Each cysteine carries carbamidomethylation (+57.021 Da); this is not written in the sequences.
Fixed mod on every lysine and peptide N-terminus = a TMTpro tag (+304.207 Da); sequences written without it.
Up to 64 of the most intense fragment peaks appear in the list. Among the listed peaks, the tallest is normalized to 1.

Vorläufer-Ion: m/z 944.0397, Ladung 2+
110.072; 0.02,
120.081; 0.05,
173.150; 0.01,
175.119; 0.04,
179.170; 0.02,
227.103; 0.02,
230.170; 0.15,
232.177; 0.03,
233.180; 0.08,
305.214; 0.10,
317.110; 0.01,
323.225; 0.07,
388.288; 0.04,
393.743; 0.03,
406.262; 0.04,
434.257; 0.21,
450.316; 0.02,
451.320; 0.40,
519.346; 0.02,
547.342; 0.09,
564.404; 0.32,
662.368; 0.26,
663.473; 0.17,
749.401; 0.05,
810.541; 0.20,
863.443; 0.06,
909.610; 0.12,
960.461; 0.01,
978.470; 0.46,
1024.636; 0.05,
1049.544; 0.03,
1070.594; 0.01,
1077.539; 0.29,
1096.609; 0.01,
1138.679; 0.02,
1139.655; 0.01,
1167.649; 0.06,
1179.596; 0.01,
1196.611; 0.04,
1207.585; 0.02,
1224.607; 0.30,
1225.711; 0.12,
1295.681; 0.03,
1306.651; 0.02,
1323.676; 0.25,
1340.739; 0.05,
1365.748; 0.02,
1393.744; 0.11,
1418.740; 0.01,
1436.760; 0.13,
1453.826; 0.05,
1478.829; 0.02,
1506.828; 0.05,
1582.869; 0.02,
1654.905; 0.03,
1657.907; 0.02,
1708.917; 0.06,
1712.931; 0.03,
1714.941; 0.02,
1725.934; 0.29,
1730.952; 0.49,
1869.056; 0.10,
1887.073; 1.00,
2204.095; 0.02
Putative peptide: ELN(+0.98)SNDVFVLK, probability 99%
Chemical formula: C73[13C]14H141N15[15N]4O26; Precursor mass error: +0.1 ppm; Protein's organism: Python bivittatus; Order not fixed by the main ion series: none
Assigned peaks:
- 120.081: imm(F)
- 305.214: tag ion
- 317.110: internal N(+0.98)SN
- 406.262: a1
- 434.257: b1
- 451.320: y1
- 519.346: a2
- 547.342: b2
- 564.404: y2
- 662.368: b3
- 663.473: y3
- 749.401: b4
- 810.541: y4
- 863.443: b5
- 909.610: y5
- 960.461: b6-H2O
- 978.470: b6
- 1024.636: y6
- 1049.544: a7
- 1077.539: b7
- 1138.679: y7
- 1196.611: a8
- 1207.585: b8-NH3
- 1224.607: b8
- 1225.711: y8
- 1295.681: a9
- 1306.651: b9-NH3
- 1323.676: b9
- 1340.739: y9
- 1418.740: b10-H2O
- 1436.760: b10
- 1453.826: y10
- 1887.073: precursor

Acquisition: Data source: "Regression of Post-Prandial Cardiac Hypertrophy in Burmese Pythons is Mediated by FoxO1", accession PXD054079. Material from Python bivittatus was analysed. The sample: material: heart ventricle tissue; mixed: pooled feeding timepoints (TMT multiplex). The peptides result from digestion with trypsin. The instrument was Q Exactive HF-X. Fragments with a clear isotope pattern were recalculated as singly charged ions.